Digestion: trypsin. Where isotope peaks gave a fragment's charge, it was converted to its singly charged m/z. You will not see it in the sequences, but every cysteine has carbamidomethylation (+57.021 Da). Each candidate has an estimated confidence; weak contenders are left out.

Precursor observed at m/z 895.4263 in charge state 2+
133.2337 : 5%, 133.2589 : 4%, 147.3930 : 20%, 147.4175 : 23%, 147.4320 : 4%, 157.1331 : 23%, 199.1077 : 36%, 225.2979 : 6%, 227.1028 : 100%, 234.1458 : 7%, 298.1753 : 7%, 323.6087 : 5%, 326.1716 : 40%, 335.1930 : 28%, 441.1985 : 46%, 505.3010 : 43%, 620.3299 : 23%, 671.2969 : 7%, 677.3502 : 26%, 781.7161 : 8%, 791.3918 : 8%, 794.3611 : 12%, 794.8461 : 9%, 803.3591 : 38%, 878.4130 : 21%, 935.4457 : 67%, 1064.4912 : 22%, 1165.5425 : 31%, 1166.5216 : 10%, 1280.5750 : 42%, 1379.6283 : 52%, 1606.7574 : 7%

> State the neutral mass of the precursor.
Subtract 1.00728 from the m/z and multiply the result by 2: 1788.838 Da.

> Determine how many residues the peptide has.
The peptide is 18 residues long.

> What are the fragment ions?
157.1331  a2
199.1077  PE-28 internal
227.1028  PE internal
234.1458  y2
326.1716  PEV internal
335.1930  y3
441.1985  PEVD internal
505.3010  y5
620.3299  y6
677.3502  y7
791.3918  y8
794.3611  y16-18(2+)
794.8461  y16-17(2+)
803.3591  y16(2+)
878.4130  y9
935.4457  y10
1064.4912  y11
1165.5425  y12
1280.5750  y13
1379.6283  y14

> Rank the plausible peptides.
ALPEVDTEGSNGN[+0.9840]GITSK - very strong, 99%

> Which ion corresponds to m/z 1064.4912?
The annotation at m/z 1064.4912 is y11, which stands for the last 11 residues (EGSNGNGITSK), charge 1+.

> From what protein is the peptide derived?
Purine nucleoside phosphorylase (LOC113496055, A0A7E5VS26, Trichoplusia ni), residues 21 to 38.